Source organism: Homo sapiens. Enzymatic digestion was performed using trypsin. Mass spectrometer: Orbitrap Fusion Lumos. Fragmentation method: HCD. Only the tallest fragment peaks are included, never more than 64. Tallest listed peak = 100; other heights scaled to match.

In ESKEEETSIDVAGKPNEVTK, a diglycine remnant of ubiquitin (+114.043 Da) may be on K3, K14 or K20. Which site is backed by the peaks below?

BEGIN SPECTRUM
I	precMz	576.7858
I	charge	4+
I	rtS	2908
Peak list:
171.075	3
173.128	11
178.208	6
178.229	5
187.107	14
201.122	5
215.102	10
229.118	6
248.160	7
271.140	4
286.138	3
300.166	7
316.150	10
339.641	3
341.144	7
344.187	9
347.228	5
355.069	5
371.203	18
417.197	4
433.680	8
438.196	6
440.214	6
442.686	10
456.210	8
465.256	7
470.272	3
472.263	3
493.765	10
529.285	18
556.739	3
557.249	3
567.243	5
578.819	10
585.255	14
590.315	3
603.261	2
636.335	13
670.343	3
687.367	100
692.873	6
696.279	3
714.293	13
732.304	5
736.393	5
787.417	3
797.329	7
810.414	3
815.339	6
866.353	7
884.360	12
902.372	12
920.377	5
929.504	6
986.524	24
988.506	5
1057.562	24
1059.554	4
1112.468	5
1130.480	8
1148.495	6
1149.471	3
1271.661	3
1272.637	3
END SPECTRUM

The fragment evidence, y2 at 248.160, y3 at 347.228 and y6 at 687.367, agrees with K14 but not with K20. A modification at K14 accounts for y9 2+ at 529.285, y8 at 986.524 and y9 at 1057.562, whereas one at K3 does not. The modification is on K14: ESKEEETSIDVAGK(+114.04)PNEVTK.

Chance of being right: 0.99
Fragment assignments:
ion	m/z
y6	687.367
y8	986.524
y9	1057.562
y9 2+	529.285
internal AGK(+114.04)	371.203
internal DV-CO	187.107
b5-H2O	585.255
y11 2+	636.335
b6-H2O	714.293
b8-H2O	902.372
internal SI-CO	173.128
y8 2+	493.765
internal DV	215.102
internal SID	316.150
y10 2+	578.819
y6 2+	344.187
b4-H2O	456.210
b10-H2O	1130.480
y2	248.160
internal GK(+114.04)	300.166
y7 2+	465.256
internal PNE	341.144
b7-H2O	815.339
internal ID	229.118
y7	929.504
y12 2+	692.873
b10	1148.495
internal PNEV	440.214
internal SI	201.122
y3	347.228
b6	732.304
y13 2+	736.393
b8	920.377
internal TSID	417.197
y11	1271.661
internal DVA	286.138
y5	590.315
internal VAGK(+114.04)	470.272
y6-NH3	670.343
b5	603.261